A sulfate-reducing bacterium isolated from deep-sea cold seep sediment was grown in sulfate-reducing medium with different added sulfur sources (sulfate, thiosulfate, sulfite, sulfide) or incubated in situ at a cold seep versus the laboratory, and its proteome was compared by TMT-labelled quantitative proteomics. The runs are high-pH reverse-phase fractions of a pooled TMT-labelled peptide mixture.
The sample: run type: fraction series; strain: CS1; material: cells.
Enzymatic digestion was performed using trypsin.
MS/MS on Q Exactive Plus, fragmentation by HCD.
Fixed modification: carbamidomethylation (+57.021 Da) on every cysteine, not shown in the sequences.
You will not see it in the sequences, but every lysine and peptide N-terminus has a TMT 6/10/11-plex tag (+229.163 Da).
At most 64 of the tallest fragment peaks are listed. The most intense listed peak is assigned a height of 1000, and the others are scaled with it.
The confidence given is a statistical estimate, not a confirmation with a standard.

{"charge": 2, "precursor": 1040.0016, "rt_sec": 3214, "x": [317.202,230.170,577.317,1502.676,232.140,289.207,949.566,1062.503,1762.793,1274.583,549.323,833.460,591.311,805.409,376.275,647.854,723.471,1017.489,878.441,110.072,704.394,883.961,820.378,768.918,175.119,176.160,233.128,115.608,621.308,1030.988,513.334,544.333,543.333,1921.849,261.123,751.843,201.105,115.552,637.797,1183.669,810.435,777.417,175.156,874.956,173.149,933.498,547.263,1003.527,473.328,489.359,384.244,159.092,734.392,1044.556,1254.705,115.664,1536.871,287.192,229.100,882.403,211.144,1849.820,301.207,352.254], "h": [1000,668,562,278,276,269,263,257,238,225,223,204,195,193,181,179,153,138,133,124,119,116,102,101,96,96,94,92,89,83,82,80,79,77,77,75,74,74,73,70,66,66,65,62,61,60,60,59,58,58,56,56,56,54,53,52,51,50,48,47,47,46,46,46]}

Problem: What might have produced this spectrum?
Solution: SPYPMPDIECLWEGR, confident, 99%

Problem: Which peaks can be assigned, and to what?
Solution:
mz,ion
159.092,immonium W
175.119,y1
201.105,PM-CO internal
229.100,PM internal
230.170,intact tag
232.140,y2
233.128,PY-CO internal
261.123,PY internal
289.207,a1
317.202,b1
547.263,y4
549.323,a3
577.317,b3
637.797,y10²⁺
751.843,y12²⁺
777.417,a5
805.409,b5
820.378,y6
1017.489,b7
1030.988,p-H2O²⁺
1062.503,y8
1274.583,y10
1502.676,y12
1762.793,y14

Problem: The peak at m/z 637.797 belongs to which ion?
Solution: You are looking at y10²⁺ at m/z 637.797, which corresponds to the last 10 residues (PDIECLWEGR), charge 2+.